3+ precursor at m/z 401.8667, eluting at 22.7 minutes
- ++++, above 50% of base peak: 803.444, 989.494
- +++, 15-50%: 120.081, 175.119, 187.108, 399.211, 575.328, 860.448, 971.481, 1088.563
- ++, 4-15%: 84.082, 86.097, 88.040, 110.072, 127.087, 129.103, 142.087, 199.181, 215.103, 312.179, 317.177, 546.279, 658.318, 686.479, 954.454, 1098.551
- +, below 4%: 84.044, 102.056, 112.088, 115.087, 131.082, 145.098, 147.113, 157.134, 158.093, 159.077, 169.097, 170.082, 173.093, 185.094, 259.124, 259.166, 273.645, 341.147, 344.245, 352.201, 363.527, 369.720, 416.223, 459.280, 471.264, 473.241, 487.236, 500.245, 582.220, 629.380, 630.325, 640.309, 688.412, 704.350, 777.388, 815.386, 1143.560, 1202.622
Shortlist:
1. DVERGTFSHR	confident
Elemental formula: C50H78N18O17 | Monoisotopic mass: 1202.5792 Da | Explained intensity: 59% | Bonds covered: 8 of 9 | Neutral mass: 1202.578 Da | Order not shown by the fragments: G5-T6
Explained peaks: 175.12 -> y1 +R | 312.18 -> y2 +H | 399.21 -> y3 +S | 546.28 -> y4 +F | 273.65 -> y4^2 | 704.35 -> y6 +GT | 860.45 -> y7 +R | 989.49 -> y8 +E | 1088.56 -> y9 +V | 363.53 -> y9^3 | 215.10 -> b2 +DV | 500.25 -> b4 +ER | 658.32 -> b6 +GT | 158.09 -> y1-NH3 | 971.48 -> y8-H2O | 640.31 -> b6-H2O | 88.04 -> a1 | 187.11 -> a2 | 630.33 -> a6 | 131.08 -> internal GT-CO | 159.08 -> internal GT | 84.04 -> imm. E-H2O | 102.06 -> imm. E | 110.07 -> imm. H | 112.09 -> imm. R-NH3 | 120.08 -> imm. F

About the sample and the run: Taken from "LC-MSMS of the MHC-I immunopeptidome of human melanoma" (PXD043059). Sampled organism(s): Homo sapiens. Experimental condition: extract: MHC class I immunoprecipitated peptides. The peptides were analyzed without enzymatic digestion. For these measurements the instrument was orbitrap.